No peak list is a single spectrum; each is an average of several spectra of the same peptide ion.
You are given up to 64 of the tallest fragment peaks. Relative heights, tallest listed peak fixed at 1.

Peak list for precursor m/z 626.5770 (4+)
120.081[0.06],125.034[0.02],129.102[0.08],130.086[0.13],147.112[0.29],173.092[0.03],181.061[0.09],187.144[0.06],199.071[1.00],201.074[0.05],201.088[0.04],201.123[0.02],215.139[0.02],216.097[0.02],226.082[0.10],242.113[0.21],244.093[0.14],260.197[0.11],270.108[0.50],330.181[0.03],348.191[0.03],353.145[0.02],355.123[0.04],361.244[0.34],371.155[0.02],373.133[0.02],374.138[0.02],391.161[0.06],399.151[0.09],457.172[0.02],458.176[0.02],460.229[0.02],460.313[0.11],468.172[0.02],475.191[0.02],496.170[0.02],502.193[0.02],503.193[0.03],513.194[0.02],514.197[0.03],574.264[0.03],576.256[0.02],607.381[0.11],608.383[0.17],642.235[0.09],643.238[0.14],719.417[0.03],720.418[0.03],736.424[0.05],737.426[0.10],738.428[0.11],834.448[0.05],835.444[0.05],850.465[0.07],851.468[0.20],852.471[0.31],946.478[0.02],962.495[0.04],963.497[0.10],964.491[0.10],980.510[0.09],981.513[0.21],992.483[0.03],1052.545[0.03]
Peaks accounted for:
y1: 147.112
y2: 260.197
y6: 737.426
y7: 851.468
y8: 980.510
b2: 244.093
y1-H2O: 129.102
y1-NH3: 130.086
y6-H2O: 719.417
y7-NH3: 834.448
y8-H2O: 962.495
y8-NH3: 963.497
b2-H2O: 226.082
a2: 216.097
y7-NH3 iso1: 835.444
y8-NH3 iso1: 964.491
Possible sequences:
#1 ENMEHLKSLKIEAENKYDAIK: 90%
Elemental formula: C109H179N29O36S
Theoretical neutral mass: 2502.2788 Da
Backbone bonds with an ion: 6 of 20
Protein: Structural maintenance of chromosomes protein 6 (SMC6, Q96SB8)
Residues whose order the peaks leave open: E1-N2, M3-A13, K16-A19

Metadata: Species sampled: Homo sapiens. Peptide fragmentation: HCD.